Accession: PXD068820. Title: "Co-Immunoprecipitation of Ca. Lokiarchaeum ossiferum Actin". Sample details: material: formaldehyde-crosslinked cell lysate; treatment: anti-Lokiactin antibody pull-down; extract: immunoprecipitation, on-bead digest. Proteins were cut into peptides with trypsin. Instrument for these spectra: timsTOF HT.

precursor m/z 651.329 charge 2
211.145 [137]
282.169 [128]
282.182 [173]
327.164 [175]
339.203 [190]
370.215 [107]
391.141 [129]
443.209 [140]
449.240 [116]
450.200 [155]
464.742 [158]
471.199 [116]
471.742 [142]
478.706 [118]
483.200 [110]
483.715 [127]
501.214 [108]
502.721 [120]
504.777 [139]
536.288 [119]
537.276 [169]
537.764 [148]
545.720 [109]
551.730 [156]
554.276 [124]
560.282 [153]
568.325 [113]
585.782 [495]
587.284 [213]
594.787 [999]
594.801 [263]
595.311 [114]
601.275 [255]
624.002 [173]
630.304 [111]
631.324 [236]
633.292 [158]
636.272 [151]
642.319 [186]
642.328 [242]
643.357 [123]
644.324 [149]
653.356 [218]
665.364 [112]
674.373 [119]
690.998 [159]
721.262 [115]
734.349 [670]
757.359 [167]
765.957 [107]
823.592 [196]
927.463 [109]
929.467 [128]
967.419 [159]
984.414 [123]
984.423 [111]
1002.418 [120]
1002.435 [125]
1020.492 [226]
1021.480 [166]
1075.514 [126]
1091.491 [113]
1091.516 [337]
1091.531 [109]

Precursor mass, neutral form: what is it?
From (m/z − 1.00728) × 2 we get 1300.643 Da.

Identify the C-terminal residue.
Arginine, written R.

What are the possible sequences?
IPAGTQPETTMR - 99%

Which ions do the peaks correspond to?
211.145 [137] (b2)
282.169 [128] (?)
282.182 [173] (b3)
327.164 [175] (TQP internal)
339.203 [190] (b4)
370.215 [107] (?)
391.141 [129] (?)
443.209 [140] (?)
449.240 [116] (?)
450.200 [155] (?)
464.742 [158] (?)
471.199 [116] (?)
471.742 [142] (?)
478.706 [118] (?)
483.200 [110] (?)
483.715 [127] (?)
501.214 [108] (?)
502.721 [120] (?)
504.777 [139] (?)
536.288 [119] (?)
537.276 [169] (?)
537.764 [148] (?)
545.720 [109] (?)
551.730 [156] (?)
554.276 [124] (?)
560.282 [153] (?)
568.325 [113] (?)
585.782 [495] (y11-H2O++)
587.284 [213] (?)
594.787 [999] (y11++)
594.801 [263] (?)
595.311 [114] (?)
601.275 [255] (?)
624.002 [173] (?)
630.304 [111] (?)
631.324 [236] (?)
633.292 [158] (?)
636.272 [151] (?)
642.319 [186] (?)
642.328 [242] (prec-H2O++)
643.357 [123] (?)
644.324 [149] (?)
653.356 [218] (?)
665.364 [112] (b7)
674.373 [119] (?)
690.998 [159] (?)
721.262 [115] (?)
734.349 [670] (y6)
757.359 [167] (?)
765.957 [107] (?)
823.592 [196] (?)
927.463 [109] (?)
929.467 [128] (?)
967.419 [159] (?)
984.414 [123] (?)
984.423 [111] (?)
1002.418 [120] (?)
1002.435 [125] (?)
1020.492 [226] (?)
1021.480 [166] (?)
1075.514 [126] (?)
1091.491 [113] (?)
1091.516 [337] (y10)
1091.531 [109] (?)

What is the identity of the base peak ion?
m/z 594.787 is labelled y11++, which refers to the last 11 residues (PAGTQPETTMR), charge 2+.

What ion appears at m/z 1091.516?
Identity of m/z 1091.516: y10 - the last 10 residues (AGTQPETTMR), charge 1+.

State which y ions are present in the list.
y6, y10 and y11.